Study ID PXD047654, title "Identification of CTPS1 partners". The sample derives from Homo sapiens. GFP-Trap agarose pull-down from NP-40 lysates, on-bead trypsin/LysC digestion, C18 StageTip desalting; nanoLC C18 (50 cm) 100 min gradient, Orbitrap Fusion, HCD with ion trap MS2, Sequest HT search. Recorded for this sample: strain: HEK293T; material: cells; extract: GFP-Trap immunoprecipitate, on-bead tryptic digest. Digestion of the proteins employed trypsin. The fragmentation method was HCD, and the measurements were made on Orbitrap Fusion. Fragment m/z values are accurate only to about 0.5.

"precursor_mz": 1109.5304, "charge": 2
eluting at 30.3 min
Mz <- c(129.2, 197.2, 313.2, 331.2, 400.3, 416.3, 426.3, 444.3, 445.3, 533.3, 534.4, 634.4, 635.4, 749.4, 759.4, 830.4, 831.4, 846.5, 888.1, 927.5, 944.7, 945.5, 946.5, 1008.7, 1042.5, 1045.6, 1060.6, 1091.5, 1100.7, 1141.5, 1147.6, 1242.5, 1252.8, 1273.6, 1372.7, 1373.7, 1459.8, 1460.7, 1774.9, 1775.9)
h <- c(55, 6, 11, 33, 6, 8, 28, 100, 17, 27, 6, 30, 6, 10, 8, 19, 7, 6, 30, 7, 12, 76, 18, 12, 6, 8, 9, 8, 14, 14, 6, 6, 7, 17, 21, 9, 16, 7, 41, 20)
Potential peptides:
1. TTKIPCDSPQSDPVDTPTSTK - 0.99
Modifications: none; Formula: C92H152N24O37S; Monoisotopic mass: 2217.0471 Da; Mass error: -0.4 ppm; Cleavages seen: 11 of 20; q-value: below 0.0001; From protein: Proliferation marker protein Ki-67 (MKI67, P46013); Protein's organism: Homo sapiens; Neutral mass: 2217.046 Da
Assigned peaks:
y5	533.3
y6	634.4
y7	749.4
y9	945.5
y10	1060.6
y11	1147.6
y13	1372.7
y14	1459.8
y17	1774.9
y17^2	888.1
y18^2	944.7
y19^2	1008.7
b3	331.2
b4	444.3
b7	759.4
b8	846.5
b12	1273.6
y1-H2O	129.2
y9-H2O	927.5
y10-H2O	1042.5
b3-H2O	313.2
b4-H2O	426.3
b11-NH3	1141.5
a4	416.3
y8-H2O or y16-H2O^2	830.4
p-H2O^2	1100.7
b4 iso1	445.3
y5 iso1	534.4
y6 iso1	635.4
y9 iso1	946.5
y13 iso1	1373.7
y14 iso1	1460.7
y17 iso1	1775.9